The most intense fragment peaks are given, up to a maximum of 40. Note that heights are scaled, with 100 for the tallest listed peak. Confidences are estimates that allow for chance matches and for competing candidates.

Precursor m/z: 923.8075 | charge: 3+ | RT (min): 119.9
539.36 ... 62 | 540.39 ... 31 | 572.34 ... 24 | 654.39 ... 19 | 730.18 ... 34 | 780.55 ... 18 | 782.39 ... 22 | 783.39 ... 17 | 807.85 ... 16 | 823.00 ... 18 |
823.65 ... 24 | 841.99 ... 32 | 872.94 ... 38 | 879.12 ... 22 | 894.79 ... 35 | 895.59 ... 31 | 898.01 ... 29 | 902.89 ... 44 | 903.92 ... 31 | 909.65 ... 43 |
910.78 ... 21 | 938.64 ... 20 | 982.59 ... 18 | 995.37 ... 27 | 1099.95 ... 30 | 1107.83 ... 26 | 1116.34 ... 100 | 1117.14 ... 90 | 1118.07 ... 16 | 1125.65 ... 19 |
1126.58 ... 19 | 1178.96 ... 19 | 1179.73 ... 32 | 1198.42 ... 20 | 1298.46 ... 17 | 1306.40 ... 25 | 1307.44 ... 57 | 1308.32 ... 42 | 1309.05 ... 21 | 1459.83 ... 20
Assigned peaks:
- 539.36: y_2
- 654.39: y_3
- 782.39: y_4
- 982.59: y_6
- 730.18: y_10²⁺
- 823.00: y_11²⁺
- 1099.95: y_16²⁺
- 1178.96: y_18²⁺
- 572.34: b_4
- 1125.65: b_9
- 780.55: b_12²⁺
- 894.79: b_14²⁺
- 1116.34: b_18²⁺
Peptide call: [TMT6plex]-ALGTPNNEVWPEVESLQDYK[TMT6plex] + a sodium ion in place of a proton (+21.982 Da) (site open)
Conf.: 0.90

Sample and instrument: The origin of the sample is Homo sapiens. Recorded for this sample: fraction: 2. The proteins underwent trypsin digestion. Fragmentation by CID; spectra measured on Orbitrap Fusion Lumos. Fragment masses are of low resolution, good to about 0.5 m/z.